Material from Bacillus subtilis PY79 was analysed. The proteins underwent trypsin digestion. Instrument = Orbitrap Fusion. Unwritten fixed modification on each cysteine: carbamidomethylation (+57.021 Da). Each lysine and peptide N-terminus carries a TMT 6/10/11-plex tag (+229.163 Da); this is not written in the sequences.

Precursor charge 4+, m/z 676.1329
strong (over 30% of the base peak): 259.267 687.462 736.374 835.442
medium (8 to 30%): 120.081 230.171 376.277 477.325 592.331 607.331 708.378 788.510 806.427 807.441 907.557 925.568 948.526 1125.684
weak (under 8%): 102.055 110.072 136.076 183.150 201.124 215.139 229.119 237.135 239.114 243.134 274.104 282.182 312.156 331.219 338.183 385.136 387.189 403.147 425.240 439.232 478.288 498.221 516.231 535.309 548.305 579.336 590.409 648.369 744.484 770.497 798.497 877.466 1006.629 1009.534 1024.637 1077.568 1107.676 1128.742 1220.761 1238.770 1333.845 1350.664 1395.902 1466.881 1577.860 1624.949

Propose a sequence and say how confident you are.
TFEEVLESADIITVHTPLTK
Probability correct: 99%

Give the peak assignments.
376.277 y1
477.325 y2
590.409 y3
687.462 y4
788.510 y5
925.568 y6
1024.637 y7
1125.684 y8
1238.770 y9
1466.881 y11
1624.949 y13
331.219 b1
478.288 b2
607.331 b3
736.374 b4
835.442 b5
948.526 b6
1077.568 b7
1350.664 b10
770.497 y5-H2O
907.557 y6-H2O
1006.629 y7-H2O
1107.676 y8-H2O
1220.761 y9-H2O
1333.845 y10-H2O
579.336 a3
708.378 a4
201.124 internal TV
215.139 internal IT
229.119 internal EV
237.135 internal VH
239.114 internal HT
243.134 internal LE
274.104 internal SAD
338.183 internal TVH
387.189 internal SADI
403.147 internal ESAD
439.232 internal TVHT
102.055 E immonium
110.072 H immonium
120.081 F immonium
230.171 tag ion

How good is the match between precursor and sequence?
The error is +1.2 ppm, given a calculated m/z of 676.1321.

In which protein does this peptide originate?
D-3-phosphoglycerate dehydrogenase (serA, P35136), residues 185 to 204.

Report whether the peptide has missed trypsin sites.
None present.

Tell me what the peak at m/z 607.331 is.
You are looking at b3 at m/z 607.331, which corresponds to the first 3 residues (TFE), charge 1+.